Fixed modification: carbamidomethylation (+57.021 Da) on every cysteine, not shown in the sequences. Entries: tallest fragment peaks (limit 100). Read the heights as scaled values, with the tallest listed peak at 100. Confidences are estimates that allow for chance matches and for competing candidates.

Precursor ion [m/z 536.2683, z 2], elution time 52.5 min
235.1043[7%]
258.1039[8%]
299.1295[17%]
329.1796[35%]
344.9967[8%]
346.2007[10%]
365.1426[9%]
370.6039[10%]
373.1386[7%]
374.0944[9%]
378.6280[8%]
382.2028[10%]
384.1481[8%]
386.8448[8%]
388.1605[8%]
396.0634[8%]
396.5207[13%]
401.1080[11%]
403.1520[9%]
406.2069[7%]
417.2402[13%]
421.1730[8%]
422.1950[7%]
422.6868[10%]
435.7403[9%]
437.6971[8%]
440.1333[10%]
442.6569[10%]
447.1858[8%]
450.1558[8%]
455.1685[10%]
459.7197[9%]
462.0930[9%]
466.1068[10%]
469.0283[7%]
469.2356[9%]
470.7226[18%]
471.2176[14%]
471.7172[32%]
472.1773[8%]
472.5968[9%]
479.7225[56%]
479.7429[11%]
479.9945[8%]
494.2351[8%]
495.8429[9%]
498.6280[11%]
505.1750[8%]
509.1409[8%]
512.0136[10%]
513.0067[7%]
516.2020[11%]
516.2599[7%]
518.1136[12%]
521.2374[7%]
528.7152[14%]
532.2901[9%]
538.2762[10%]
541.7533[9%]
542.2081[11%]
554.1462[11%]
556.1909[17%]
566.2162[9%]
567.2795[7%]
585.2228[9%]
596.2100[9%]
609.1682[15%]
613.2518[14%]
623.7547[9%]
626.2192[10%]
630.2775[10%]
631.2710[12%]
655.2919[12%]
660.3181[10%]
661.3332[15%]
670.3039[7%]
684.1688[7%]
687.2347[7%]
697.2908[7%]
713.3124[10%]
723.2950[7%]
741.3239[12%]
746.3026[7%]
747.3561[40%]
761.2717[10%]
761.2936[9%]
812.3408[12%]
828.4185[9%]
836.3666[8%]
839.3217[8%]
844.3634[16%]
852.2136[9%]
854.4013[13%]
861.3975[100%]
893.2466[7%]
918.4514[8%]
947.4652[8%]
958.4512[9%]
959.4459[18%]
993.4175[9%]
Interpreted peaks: internal-GEA 258.10; internal-PNS 299.13; y3-NH3 329.18; y3 346.20; y4 417.24; y9-H2O++ 422.20; y9-NH3++ 422.69; b5 469.24; y10-H2O++ 470.72; y10-NH3++ 471.22; y10++ 479.72; b7 655.29; y7 660.32; y8 747.36; y9-NH3 844.36; b9 854.40; y9 861.40; y10 958.45
Top candidate: LPNSGGEAQAK (99%)
PTMs: none; Calculated mass: 1070.5356 Da; Mass error: -12.7 ppm; Bond coverage: 8 of 10; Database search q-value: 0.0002; Neutral mass: 1070.522 Da; Termini: one end was not made by the enzyme

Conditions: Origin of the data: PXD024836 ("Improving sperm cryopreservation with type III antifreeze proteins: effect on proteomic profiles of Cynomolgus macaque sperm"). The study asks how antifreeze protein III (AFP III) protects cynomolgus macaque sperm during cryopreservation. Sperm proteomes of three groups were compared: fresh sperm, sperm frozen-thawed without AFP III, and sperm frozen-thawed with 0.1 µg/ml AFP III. The sample: organism: Macaca fascicularis; material: sperm. Proteolysis: trypsin. Data were collected on timsTOF Pro.